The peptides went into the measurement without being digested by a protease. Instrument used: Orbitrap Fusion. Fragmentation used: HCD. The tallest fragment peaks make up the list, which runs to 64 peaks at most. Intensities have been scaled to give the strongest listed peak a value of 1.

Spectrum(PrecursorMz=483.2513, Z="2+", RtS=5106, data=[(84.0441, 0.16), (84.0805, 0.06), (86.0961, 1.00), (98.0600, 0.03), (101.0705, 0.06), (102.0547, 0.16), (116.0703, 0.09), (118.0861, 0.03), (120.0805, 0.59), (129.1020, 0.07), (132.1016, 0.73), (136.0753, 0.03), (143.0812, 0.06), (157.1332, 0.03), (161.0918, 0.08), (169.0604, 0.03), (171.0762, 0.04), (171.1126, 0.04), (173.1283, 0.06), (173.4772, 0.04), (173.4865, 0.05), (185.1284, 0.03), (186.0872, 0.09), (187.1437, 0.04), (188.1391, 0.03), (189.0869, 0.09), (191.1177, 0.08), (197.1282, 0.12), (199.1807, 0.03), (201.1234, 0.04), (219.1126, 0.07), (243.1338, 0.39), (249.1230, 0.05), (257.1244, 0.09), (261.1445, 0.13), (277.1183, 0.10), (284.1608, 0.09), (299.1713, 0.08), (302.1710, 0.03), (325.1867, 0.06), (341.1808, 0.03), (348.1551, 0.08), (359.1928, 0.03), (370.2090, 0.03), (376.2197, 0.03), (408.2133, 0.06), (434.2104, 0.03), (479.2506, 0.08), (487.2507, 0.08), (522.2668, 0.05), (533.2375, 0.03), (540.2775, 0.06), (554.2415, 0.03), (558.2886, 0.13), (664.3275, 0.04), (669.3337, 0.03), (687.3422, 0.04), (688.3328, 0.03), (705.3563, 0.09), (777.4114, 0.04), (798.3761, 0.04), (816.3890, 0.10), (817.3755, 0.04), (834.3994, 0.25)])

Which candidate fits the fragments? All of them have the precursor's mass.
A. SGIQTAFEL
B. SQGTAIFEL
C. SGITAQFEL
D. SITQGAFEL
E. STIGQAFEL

The peptide is STIGQAFEL (E).

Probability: 99%
Matched peaks: {"86.0961": "imm. L/I", "132.1016": "y1", "120.0805": "imm. F", "243.1338": "y2-H2O", "834.3994": "b8", "84.0441": "imm. E-H2O", "102.0547": "imm. E", "261.1445": "y2", "558.2886": "b6", "816.3890": "b8-H2O", "277.1183": "int. FE", "186.0872": "int. GQ", "705.3563": "b7", "257.1244": "int. GQA", "189.0869": "b2", "284.1608": "b3-H2O", "299.1713": "int. IGQ", "348.1551": "int. AFE", "479.2506": "y4", "487.2507": "b5", "191.1177": "int. AF-CO", "161.0918": "a2", "219.1126": "int. AF", "540.2775": "b6-H2O", "408.2133": "y3", "101.0705": "imm. Q", "249.1230": "int. FE-CO", "777.4114": "y7", "817.3755": "b8-NH3", "687.3422": "b7-H2O", "171.0762": "b2-H2O", "664.3275": "y6", "171.1126": "int. IG", "370.2090": "int. IGQA", "341.1808": "b4-H2O", "359.1928": "b4", "688.3328": "b7-NH3", "302.1710": "b3"}